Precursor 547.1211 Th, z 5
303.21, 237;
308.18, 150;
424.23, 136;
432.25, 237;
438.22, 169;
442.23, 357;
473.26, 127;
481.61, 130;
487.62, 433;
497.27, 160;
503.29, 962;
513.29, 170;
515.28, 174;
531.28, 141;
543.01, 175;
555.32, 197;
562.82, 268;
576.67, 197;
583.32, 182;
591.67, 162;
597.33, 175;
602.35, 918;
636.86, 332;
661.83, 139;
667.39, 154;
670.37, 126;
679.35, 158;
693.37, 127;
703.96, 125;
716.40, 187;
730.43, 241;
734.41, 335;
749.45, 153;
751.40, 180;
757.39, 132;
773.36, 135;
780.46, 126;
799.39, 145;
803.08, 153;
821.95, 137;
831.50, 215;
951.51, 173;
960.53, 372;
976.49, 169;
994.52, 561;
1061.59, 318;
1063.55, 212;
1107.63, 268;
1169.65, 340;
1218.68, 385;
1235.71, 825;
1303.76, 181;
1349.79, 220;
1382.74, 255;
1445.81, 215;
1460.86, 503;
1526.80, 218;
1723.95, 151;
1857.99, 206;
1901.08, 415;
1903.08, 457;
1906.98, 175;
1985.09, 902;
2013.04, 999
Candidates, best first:
#1 RPSTLPARDLKPKPITETKVAEKR, probability 99%
Calculated mass: 2730.5868 Da
Precursor error: -6.5 ppm
Share of listed intensity explained: 50%
Bonds covered: 15 of 23
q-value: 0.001
Order not fixed by the main ion series: R1-T4, P6-A7, R8-D9, P12-K13, P14-I15, K23-R24
Assignments:
303.21, 237 y2;
308.18, 150 ?;
424.23, 136 b4-H2O;
432.25, 237 y3;
438.22, 169 ?;
442.23, 357 b4;
473.26, 127 ?;
481.61, 130 ?;
487.62, 433 b13³⁺;
497.27, 160 ?;
503.29, 962 y4;
513.29, 170 ?;
515.28, 174 ?;
531.28, 141 y9²⁺;
543.01, 175 ?;
555.32, 197 b5;
562.82, 268 ?;
576.67, 197 ?;
583.32, 182 ?;
591.67, 162 ?;
597.33, 175 ?;
602.35, 918 y5;
636.86, 332 ?;
661.83, 139 ?;
667.39, 154 ?;
670.37, 126 y17³⁺;
679.35, 158 ?;
693.37, 127 ?;
703.96, 125 ?;
716.40, 187 ?;
730.43, 241 y6;
734.41, 335 ?;
749.45, 153 ?;
751.40, 180 ?;
757.39, 132 ?;
773.36, 135 ?;
780.46, 126 ?;
799.39, 145 ?;
803.08, 153 ?;
821.95, 137 ?;
831.50, 215 y7;
951.51, 173 ?;
960.53, 372 y8;
976.49, 169 b9-H2O;
994.52, 561 b9;
1061.59, 318 y9;
1063.55, 212 ?;
1107.63, 268 b10;
1169.65, 340 ?;
1218.68, 385 b11-NH3;
1235.71, 825 b11;
1303.76, 181 ?;
1349.79, 220 ?;
1382.74, 255 ?;
1445.81, 215 ?;
1460.86, 503 b13;
1526.80, 218 ?;
1723.95, 151 ?;
1857.99, 206 ?;
1901.08, 415 b17;
1903.08, 457 ?;
1906.98, 175 ?;
1985.09, 902 b18-NH3;
2013.04, 999 ?

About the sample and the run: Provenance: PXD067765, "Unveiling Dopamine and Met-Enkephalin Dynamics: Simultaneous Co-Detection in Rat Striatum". This sample is of Rattus norvegicus origin. Recorded for this sample: material: striatal slice releasate; extract: C18 microbead capture. Data were acquired on peptides that had not been treated with a protease. The mass spectrometer used for acquisition was timsTOF Pro 2.